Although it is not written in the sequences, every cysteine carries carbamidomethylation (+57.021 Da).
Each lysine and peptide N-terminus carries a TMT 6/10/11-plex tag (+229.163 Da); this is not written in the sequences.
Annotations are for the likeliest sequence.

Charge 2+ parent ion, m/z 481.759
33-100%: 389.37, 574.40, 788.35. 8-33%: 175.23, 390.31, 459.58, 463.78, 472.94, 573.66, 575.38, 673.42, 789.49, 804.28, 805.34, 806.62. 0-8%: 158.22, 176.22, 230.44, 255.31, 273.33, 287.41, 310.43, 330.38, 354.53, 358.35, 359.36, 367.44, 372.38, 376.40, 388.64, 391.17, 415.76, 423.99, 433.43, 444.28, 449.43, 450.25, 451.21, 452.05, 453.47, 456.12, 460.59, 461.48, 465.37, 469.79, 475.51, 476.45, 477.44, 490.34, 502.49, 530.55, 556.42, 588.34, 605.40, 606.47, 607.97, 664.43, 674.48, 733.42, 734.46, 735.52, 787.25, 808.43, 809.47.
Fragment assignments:
- 175.23: y1
- 389.37: y3
- 605.40: y5
- 358.35: b2
- 574.40: b4
- 673.42: b5
- 788.35: b6
- 158.22: y1-17
- 472.94: precursor-18(2+)
- 390.31: y3 13C
- 575.38: b4 13C
- 606.47: y5 13C
- 674.48: b5 13C
- 789.49: b6 13C
Assignment: GATDVDR
Confidence in the match: 0.95
Modifications: only the fixed ones
Chemical formula: C36[13C]4H68N11[15N]O15
Bond coverage: 4 of 6
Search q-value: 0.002
From protein: Integrin alpha-V (Itgav, P43406)
Organism: Mus musculus
Neutral mass: 961.503 Da
Order not shown by the fragments: G1-A2, T3-D4

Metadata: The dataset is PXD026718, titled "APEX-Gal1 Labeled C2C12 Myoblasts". Sample origin: Mus musculus. Lysate methanol-precipitated, dissolved in urea, reduced with TCEP, alkylated with iodoacetamide, biotinylated proteins enriched on streptavidin beads, trypsin digested, TMT labeled and pooled; EASY PepMap RSLC C18 nanoLC on Orbitrap Fusion Tribrid. The digestion used trypsin. Fragmentation: CID; instrument: Orbitrap Fusion. Fragment m/z values are accurate only to about 0.5.